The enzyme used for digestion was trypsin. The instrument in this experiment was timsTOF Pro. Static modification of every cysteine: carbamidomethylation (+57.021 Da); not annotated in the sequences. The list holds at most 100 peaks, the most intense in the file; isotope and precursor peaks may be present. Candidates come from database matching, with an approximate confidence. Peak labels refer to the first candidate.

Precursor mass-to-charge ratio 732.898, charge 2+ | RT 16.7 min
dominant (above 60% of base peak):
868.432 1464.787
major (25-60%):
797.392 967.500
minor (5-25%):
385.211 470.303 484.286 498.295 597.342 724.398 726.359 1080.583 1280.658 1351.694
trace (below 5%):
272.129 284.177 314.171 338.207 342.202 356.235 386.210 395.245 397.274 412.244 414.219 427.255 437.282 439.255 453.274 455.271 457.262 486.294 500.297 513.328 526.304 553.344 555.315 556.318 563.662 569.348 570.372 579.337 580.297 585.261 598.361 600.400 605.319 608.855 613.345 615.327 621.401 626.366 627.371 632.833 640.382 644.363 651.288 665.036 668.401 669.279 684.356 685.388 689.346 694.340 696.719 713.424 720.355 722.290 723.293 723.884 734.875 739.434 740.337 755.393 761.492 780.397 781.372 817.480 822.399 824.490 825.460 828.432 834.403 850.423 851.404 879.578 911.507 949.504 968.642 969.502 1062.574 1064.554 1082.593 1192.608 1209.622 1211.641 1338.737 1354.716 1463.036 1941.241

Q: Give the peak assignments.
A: 284.177 [y2 +HK]; 726.359 [y6]; 797.392 [y7 +A]; 868.432 [y8 +A]; 967.500 [y9 +V]; 1080.583 [y10 +L]; 1209.622 [y11 +E]; 605.319 [y11++]; 1280.658 [y12 +A]; 1351.694 [y13 +A]; 385.211 [b4]; 498.295 [b5 +L]; 668.401 [b7 +VA]; 739.434 [b8 +A]; 850.423 [y8-H2O]; 851.404 [y8-NH3]; 949.504 [y9-H2O]; 1062.574 [y10-H2O]; 1192.608 [y11-NH3]; 470.303 [a5]; 723.884 [p-H2O++]; 1464.787 [p]; 314.171 [internal-AEL]; 342.202 [internal-ELV]

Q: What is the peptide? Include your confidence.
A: LAAELVAAEANQHK
Confidence in the match: very high, 99%
Not ruled out: -

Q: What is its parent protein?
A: PDZ domain-containing protein C23G3.12c (AM587_10008234, A0A0W8CSV7), residues 106 to 119; the same sequence is also encoded elsewhere (other genes: 3).

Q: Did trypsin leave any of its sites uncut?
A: Zero.

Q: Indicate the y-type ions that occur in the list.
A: y2, y6, y7, y8, y9, y10, y11, y12 and y13.

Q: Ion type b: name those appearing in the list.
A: b4, b5, b7 and b8.